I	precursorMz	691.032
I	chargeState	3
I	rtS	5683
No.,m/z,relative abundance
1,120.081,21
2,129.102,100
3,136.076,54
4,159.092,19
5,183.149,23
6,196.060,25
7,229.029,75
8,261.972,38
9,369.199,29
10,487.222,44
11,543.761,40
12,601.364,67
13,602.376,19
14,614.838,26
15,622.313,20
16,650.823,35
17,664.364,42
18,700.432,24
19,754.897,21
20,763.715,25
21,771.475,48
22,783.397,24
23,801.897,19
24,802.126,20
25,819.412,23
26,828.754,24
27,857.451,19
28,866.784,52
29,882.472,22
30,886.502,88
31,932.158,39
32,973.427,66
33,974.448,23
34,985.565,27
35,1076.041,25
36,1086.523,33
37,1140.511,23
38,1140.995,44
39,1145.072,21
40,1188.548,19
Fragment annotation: immonium Y = 136.076, b(9)²⁺ = 487.222, b(10)²⁺ = 543.761, y(5) = 601.364, b(12)²⁺ = 650.823, y(6) = 700.432, y(7) = 771.475, b(15)-H2O²⁺ = 783.397, y(8) = 886.502, b(9) = 973.427, y(9) = 985.565, b(10) = 1086.523
Match: KGHYTEGAELVDAVLDVVR [0.90]
Modified residues: none
Chemical formula: C91H147N25O30
Monoisotopic mass: 2070.0746 Da
Explained intensity: 39%
Cleavages seen: 6 of 18
Precursor neutral mass: 2070.074 Da

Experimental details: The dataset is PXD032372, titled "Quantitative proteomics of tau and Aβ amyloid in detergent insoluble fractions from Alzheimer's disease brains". The sample was prepared from Homo sapiens. Conditions of this sample: material: frontal cortex; clinical group: Alzheimer's disease. The proteins had been digested by Lys-N. Precursors were fragmented using HCD; instrument: Orbitrap Eclipse.